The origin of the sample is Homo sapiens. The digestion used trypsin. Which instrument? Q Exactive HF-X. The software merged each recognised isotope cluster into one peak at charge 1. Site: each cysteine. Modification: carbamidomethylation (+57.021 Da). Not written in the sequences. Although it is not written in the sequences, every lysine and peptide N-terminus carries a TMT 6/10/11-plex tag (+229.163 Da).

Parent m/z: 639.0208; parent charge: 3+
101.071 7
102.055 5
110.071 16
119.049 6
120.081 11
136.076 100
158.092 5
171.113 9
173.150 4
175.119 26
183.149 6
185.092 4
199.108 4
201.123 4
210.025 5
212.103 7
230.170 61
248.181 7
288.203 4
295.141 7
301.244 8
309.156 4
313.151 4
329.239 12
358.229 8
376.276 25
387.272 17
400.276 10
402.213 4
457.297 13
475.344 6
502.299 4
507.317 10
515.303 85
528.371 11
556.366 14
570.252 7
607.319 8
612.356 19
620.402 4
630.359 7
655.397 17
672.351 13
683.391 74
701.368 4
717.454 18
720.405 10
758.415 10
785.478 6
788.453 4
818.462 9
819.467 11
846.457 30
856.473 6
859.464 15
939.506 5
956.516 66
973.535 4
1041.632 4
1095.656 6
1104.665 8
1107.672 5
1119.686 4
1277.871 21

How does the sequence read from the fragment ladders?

Precursor m/z 639.0208, charge 3+, neutral mass 1914.041 Da.

y series, C-terminal end first, starting from the mass of water plus a proton (19.018):
y1 175.119: +156.101 = R
y2 288.203: +113.084 = L/I
y3 387.272: +99.069 = V
y4 502.299: +115.027 = D
y5 630.359: +128.060 = Q
y6 758.415: +128.056 = Q
y7 859.464: +101.049 = T
y8 956.516: +97.052 = P
What is left from the last y ion to MH+: 958.53 = an open gap

Series: b; read from: N-terminus; start: a proton (1.007):
b1 329.239: +328.232 = V with the terminal +229.16
b2 400.276: +71.037 = A
b3 515.303: +115.027 = D
b4 612.356: +97.053 = P
b5 683.391: +71.035 = A
b6 846.457: +163.066 = Y

b 846.457 plus y 956.516 differs from the neutral mass plus two protons by 113.08 = L/I

Spectrum assigned to VADPAYLPTQQDVLR (calc. 1914.041 Da). Note that the steps do not separate L from I.

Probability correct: 0.99
Peak labels: [(101.071, "Q immonium"), (136.076, "Y immonium"), (158.092, "y1-NH3"), (171.113, "int(PT-CO)"), (175.119, "y1"), (199.108, "int(PT)"), (230.170, "whole tag"), (288.203, "y2"), (301.244, "a1"), (329.239, "b1"), (387.272, "y3"), (400.276, "b2"), (502.299, "y4"), (515.303, "b3"), (570.252, "int(PTQQD)"), (612.356, "b4"), (630.359, "y5"), (655.397, "a5"), (683.391, "b5"), (758.415, "y6"), (818.462, "a6"), (846.457, "b6"), (859.464, "y7"), (956.516, "y8")]